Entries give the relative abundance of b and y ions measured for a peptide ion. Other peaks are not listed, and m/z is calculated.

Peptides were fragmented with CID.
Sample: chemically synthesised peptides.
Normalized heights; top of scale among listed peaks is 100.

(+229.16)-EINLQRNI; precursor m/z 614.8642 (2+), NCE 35
359.213,24 = b1
402.246,3 = y3
472.297,14 = b2
492.295,34 = b6(2+)
530.305,10 = y4
549.317,100 = b7(2+)
586.340,41 = b3
643.389,10 = y5
699.424,21 = b4
757.432,14 = y6
827.482,21 = b5
870.516,21 = y7
983.584,3 = b6

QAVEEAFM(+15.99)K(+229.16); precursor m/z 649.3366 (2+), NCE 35
200.103,4 = b2
299.171,15 = b3
371.212,2 = y4(2+)
376.276,97 = y1
428.214,7 = b4
435.733,9 = y5(2+)
500.255,16 = y6(2+)
523.311,84 = y2
549.789,24 = y7(2+)
557.257,16 = b5
585.307,28 = y8(2+)
628.294,59 = b6
670.380,100 = y3
741.417,69 = y4
775.362,15 = b7
870.459,43 = y5
922.398,20 = b8
999.502,40 = y6
1098.570,10 = y7
1169.607,2 = y8

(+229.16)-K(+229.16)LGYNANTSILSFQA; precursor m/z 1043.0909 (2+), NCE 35
365.182,1 = y3
452.214,1 = y4
565.298,3 = y5
587.428,7 = b1
610.364,8 = b7(2+)
660.887,16 = b8(2+)
700.512,5 = b2
704.403,50 = b9(2+)
757.534,2 = b3
760.945,43 = b10(2+)
765.414,1 = y7
817.488,100 = b11(2+)
861.004,62 = b12(2+)
920.597,15 = b4
934.538,9 = b13(2+)
980.505,3 = y9
998.567,93 = b14(2+)
1105.677,6 = b6
1219.720,8 = b7
1320.768,7 = b8
1407.800,6 = b9
1520.884,15 = b10
1633.968,8 = b11
1721.000,4 = b12
1868.068,2 = b13

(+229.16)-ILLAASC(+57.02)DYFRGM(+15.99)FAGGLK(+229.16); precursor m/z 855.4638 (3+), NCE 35
343.254,50 = b1
376.276,25 = y1
456.338,50 = b2
569.422,25 = b3
640.460,25 = b4
711.497,25 = b5
746.403,100 = y11(2+)
770.413,25 = b11(2+)
803.916,25 = y12(2+)
821.508,25 = y6
883.931,50 = y13(2+)
998.485,50 = y16(2+)
1055.027,25 = y17(2+)
1073.586,75 = b8
1111.569,50 = y18(2+)

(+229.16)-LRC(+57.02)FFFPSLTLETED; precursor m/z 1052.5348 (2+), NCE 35
343.254,7 = b1
493.178,3 = y4
499.355,3 = b2
599.326,7 = b7(2+)
642.842,10 = b8(2+)
659.386,1 = b3
699.384,27 = b9(2+)
749.908,35 = b10(2+)
806.454,22 = b4
820.393,4 = y7
870.971,100 = b12(2+)
881.411,6 = y14(2+)
907.425,8 = y8
921.495,43 = b13(2+)
953.523,25 = b5
986.016,76 = b14(2+)
1004.478,29 = y9
1100.591,45 = b6
1151.547,4 = y10
1197.644,2 = b7
1284.676,7 = b8
1298.615,1 = y11
1397.760,10 = b9
1498.808,4 = b10
1605.714,1 = y13
1611.892,4 = b11
1740.934,5 = b12
1761.815,6 = y14

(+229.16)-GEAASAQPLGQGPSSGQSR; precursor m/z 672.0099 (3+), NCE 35
262.151,3 = y2
287.192,2 = b1
311.151,2 = y6(2+)
359.678,7 = y7(2+)
388.188,4 = y8(2+)
390.210,3 = y3
416.234,2 = b2
447.231,11 = y4
452.218,5 = y9(2+)
480.728,10 = y10(2+)
487.271,5 = b3
534.263,15 = y5
537.270,6 = y11(2+)
558.308,20 = b4
585.797,100 = y12(2+)
621.295,14 = y6
645.341,24 = b5
649.826,49 = y13(2+)
685.345,5 = y14(2+)
716.378,10 = b6
718.348,30 = y7
728.861,3 = y15(2+)
764.379,5 = y16(2+)
775.369,44 = y8
799.898,2 = y17(2+)
844.436,88 = b7
864.419,5 = y18(2+)
903.428,11 = y9
960.449,18 = y10
1054.573,6 = b9
1073.533,2 = y11
1111.594,4 = b10
1170.586,23 = y12
1239.653,4 = b11
1296.675,2 = b12

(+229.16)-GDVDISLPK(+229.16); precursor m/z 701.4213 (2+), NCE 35
287.192,3 = b1
376.276,11 = y1
402.219,32 = b2
473.328,100 = y2
501.287,7 = b3
586.413,10 = y3
616.314,97 = b4
673.445,22 = y4
729.398,15 = b5
786.529,58 = y5
816.430,27 = b6
901.556,21 = y6
929.514,35 = b7
1000.624,16 = y7
1115.651,2 = y8

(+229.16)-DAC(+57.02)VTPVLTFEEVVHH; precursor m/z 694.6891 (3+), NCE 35
293.136,4 = y2
310.661,5 = y5(2+)
345.197,5 = b1
375.182,2 = y6(2+)
392.204,6 = y3
416.234,3 = b2
448.717,5 = y7(2+)
491.272,9 = y4
499.241,10 = y8(2+)
555.783,8 = y9(2+)
576.265,16 = b3
605.317,3 = y10(2+)
620.315,19 = y5
653.843,67 = y11(2+)
675.333,37 = b4
704.367,2 = y12(2+)
749.358,32 = y6
776.381,100 = b5
833.917,1 = y14(2+)
869.435,2 = y15(2+)
873.434,2 = b6
896.426,37 = y7
963.995,20 = b15(2+)
972.502,34 = b7
997.474,46 = y8
1085.586,13 = b8
1110.558,19 = y9
1186.634,7 = b9
1209.626,2 = y10
1306.679,13 = y11

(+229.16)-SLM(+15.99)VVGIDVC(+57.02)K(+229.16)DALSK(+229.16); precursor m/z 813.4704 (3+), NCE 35
376.276,20 = y1
640.376,30 = y7(2+)
647.429,30 = y4
689.910,100 = y8(2+)
747.424,20 = y9(2+)
762.456,10 = y5
775.459,40 = b5
832.480,20 = b6
882.010,20 = y12(2+)
896.491,20 = b12(2+)
932.010,20 = b13(2+)
988.552,10 = b14(2+)
1005.062,10 = y14(2+)
1060.591,10 = b8
1061.604,40 = y15(2+)

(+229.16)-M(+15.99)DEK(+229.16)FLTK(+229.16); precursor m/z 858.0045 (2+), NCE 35
376.276,38 = y1
377.206,8 = b1
477.323,16 = y2
489.770,3 = b4(2+)
492.233,14 = b2
547.871,22 = y5(2+)
563.304,2 = b5(2+)
590.407,10 = y3
612.392,100 = y6(2+)
619.846,6 = b6(2+)
621.275,9 = b3
670.370,23 = b7(2+)
737.476,20 = y4
978.533,4 = b4
1094.734,13 = y5
1125.601,5 = b5
1223.776,32 = y6
1238.686,11 = b6
1338.803,9 = y7
1339.733,14 = b7

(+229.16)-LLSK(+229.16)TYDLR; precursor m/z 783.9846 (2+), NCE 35
288.203,48 = y2
343.254,3 = b1
456.338,3 = b2
543.370,1 = b3
640.387,8 = b7(2+)
667.341,1 = y5
696.929,4 = b8(2+)
900.628,1 = b4
1001.676,1 = b5
1024.599,1 = y6
1111.631,4 = y7
1164.739,1 = b6
1224.715,4 = y8
1279.766,100 = b7
1392.850,5 = b8

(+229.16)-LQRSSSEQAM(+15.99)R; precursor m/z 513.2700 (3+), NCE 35
573.309,33 = b8(2+)
608.828,100 = b9(2+)
650.293,67 = y5
682.346,33 = b10(2+)

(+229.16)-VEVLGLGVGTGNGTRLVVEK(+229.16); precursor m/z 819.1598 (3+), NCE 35
329.239,15 = b1
376.276,49 = y1
458.281,38 = b2
486.824,4 = y6(2+)
505.318,18 = y2
537.348,4 = y7(2+)
557.350,36 = b3
565.858,11 = y8(2+)
604.387,27 = y3
622.880,7 = y9(2+)
651.391,7 = y10(2+)
670.434,40 = b4
701.914,7 = y11(2+)
703.455,24 = y4
727.455,31 = b5
730.425,27 = y12(2+)
779.959,13 = y13(2+)
808.470,44 = y14(2+)
840.539,29 = b6
865.012,20 = y15(2+)
877.012,9 = b16(2+)
893.523,82 = y16(2+)
897.561,22 = b7
926.546,15 = b17(2+)
950.065,65 = y17(2+)
972.640,5 = y6
976.081,7 = b18(2+)
996.629,20 = b8
999.599,69 = y18(2+)
1040.602,31 = b19(2+)
1053.651,9 = b9
1064.120,100 = y19(2+)
1130.709,4 = y8
1154.698,5 = b10
1244.752,2 = y9
1301.774,2 = y10
1325.763,2 = b12
1459.843,5 = y12
1483.832,4 = b14
1615.933,4 = y14
1753.017,2 = b16